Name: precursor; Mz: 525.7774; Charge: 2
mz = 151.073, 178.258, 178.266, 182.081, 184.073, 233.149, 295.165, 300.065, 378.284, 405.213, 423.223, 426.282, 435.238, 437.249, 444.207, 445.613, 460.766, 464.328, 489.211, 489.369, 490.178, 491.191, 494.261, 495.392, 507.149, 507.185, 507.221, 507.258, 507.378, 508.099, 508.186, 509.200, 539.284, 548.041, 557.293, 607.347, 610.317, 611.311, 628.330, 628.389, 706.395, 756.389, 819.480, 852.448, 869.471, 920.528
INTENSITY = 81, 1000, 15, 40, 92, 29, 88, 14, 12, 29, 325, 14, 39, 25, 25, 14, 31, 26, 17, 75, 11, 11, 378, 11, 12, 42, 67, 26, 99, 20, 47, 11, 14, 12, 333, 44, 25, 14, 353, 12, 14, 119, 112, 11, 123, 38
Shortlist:
1. NSELLAQLY (0.99)
PTMs: none
Theoretical neutral mass: 1049.5393 Da
Error: +0.9 ppm
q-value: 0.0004
From protein: Dynamin-3 (DNM3, Q9UQ16)
Location: 698-706
Protein's organism: Homo sapiens
Precursor neutral mass: 1049.540 Da
Residues whose order the peaks leave open: N1-L4
Annotation: {"y4": 494.261, "b6": 628.330, "b5": 557.293, "y3": 423.223, "b8": 869.471, "b7": 756.389, "b2-H2O": 184.073, "y2": 295.165, "y5": 607.347, "y1": 182.081, "y3-H2O": 405.213, "b6-H2O": 610.317, "b4": 444.207, "b5-H2O": 539.284, "b8-NH3": 852.448}

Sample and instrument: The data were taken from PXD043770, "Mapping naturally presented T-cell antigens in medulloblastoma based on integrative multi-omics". The sample was taken from Homo sapiens. The sample: material: brain tumor tissue; clinical group: medulloblastoma; extract: HLA class I immunoprecipitation (W6/32). The peptides were analyzed without enzymatic digestion. Instrument used: Orbitrap Fusion Lumos. Fragmentation used: CID.